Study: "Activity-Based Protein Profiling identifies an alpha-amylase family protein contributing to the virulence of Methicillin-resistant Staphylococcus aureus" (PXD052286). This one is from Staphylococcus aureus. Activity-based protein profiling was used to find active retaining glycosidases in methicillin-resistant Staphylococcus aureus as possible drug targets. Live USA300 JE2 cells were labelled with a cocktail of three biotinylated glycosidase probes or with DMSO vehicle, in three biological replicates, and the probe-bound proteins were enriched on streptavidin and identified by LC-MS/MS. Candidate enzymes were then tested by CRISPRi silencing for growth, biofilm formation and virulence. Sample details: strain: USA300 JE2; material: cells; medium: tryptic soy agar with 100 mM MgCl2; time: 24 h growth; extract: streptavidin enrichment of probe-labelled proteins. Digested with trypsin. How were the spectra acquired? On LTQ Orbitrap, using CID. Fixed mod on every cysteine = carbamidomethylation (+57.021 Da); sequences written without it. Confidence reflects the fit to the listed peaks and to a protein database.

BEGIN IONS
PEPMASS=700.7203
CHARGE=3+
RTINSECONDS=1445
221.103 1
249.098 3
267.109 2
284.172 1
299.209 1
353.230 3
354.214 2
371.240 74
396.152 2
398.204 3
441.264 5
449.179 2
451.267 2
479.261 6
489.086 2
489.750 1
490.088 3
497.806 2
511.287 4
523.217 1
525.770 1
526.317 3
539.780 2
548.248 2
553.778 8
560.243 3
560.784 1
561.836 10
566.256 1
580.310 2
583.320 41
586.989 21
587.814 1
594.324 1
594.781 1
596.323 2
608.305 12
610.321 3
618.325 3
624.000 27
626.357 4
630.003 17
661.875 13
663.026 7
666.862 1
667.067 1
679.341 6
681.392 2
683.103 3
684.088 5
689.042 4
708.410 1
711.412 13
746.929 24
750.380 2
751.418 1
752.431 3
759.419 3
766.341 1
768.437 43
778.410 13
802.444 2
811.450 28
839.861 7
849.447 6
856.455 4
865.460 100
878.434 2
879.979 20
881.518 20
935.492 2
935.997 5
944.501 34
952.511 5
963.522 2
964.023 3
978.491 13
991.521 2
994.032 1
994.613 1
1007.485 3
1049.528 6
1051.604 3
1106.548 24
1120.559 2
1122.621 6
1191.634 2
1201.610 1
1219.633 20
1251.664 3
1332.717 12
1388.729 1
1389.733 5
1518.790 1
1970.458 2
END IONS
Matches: {"LVEHEAVAEAGIIGKPDPVR": "99%"}
Calculated monoisotopic mass: 2099.1375 Da
Error: +0.7 ppm
Matched intensity: 84%
Backbone bonds with an ion: 17 of 19
Precursor neutral mass: 2099.139 Da
Fragment annotation: internal EH-H2O (249.098) | internal EH (267.109) | internal IGK (299.209) | y3-H2O (353.230) | y3-NH3 (354.214) | y3 (371.240) | internal EHE (396.152) | internal GKPD (398.204) | y8++ (441.264) | a4 (451.267) | b4 (479.261) | b9++ (489.750) | y9++ (497.806) | y10++ (526.317) | b11++ (553.778) | y11++ (561.836) | a5 (580.310) | y5 (583.320) | y17+++ (586.989) | b5 (608.305) | b12++ (610.321) | y12++ (626.357) | y18+++ (630.003) | y13++ (661.875) | y19+++ (663.026) | b13++ (666.862) | b6 (679.341) | y6 (711.412) | y15++ (746.929) | y7-NH3 (751.418) | b15++ (759.419) | y7 (768.437) | b7 (778.410) | y16-H2O++ (802.444) | y16++ (811.450) | b8 (849.447) | b17-H2O++ (856.455) | b17++ (865.460) | y17++ (879.979) | y8 (881.518) | y18-H2O++ (935.492) | y18-H2O++ M+1 (935.997) | y18++ (944.501) | b19++ (963.522) | b19++ M+1 (964.023) | b9 (978.491) | y19++ (994.032) | y9 (994.613) | b10 (1049.528) | b11 (1106.548) | a12 (1191.634) | b12 (1219.633) | b13 (1332.717) | b14 (1389.733)